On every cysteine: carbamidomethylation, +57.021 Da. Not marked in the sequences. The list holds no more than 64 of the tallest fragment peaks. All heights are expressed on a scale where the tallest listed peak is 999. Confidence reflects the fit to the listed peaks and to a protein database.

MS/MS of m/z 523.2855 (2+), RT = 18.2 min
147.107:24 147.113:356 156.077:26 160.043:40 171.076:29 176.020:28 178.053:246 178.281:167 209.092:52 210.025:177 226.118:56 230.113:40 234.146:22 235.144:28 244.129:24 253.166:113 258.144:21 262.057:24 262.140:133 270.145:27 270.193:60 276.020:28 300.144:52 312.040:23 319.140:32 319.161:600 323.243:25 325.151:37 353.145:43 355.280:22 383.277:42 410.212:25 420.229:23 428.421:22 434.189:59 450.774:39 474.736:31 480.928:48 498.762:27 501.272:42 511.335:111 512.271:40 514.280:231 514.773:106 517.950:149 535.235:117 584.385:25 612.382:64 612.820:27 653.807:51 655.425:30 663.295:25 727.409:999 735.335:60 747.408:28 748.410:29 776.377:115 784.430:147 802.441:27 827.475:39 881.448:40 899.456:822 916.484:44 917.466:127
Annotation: 147.113 [y1 +K], 262.140 [y2 +D], 319.161 [y3 +G], 434.189 [y4 +D], 535.235 [y5 +T], 663.295 [y6 +Q], 776.377 [y7 +I], 270.193 [b2 +LR], 383.277 [b3 +I], 511.335 [b4 +Q], 612.382 [b5 +T], 727.409 [b6 +D], 784.430 [b7 +G], 899.456 [b8 +D], 244.129 [y2-H2O], 253.166 [b2-NH3], 881.448 [b8-H2O], 355.280 [a3], 584.385 [a5], 514.280 [precursor-H2O++], 514.773 [precursor-NH3++], 230.113 [int. QT]
Suggested sequence: LRIQTDGDK, probability 99%
PTMs: none | Theoretical neutral mass: 1044.5564 Da | Matched intensity: 67% | Bond coverage: 7 of 8 | Protein: Protein DBF4 homolog A (DBF4, Q9UBU7) | Protein positions: 269-277 | Neutral mass: 1044.556 Da | Order not fixed by the main ion series: L1-R2

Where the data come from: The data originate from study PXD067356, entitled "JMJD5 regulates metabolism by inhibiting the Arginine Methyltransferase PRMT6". The study's record names Homo sapiens and Mus musculus. Proteolytic enzyme: trypsin. Acquisition details: instrument Orbitrap Fusion Lumos, fragmentation HCD.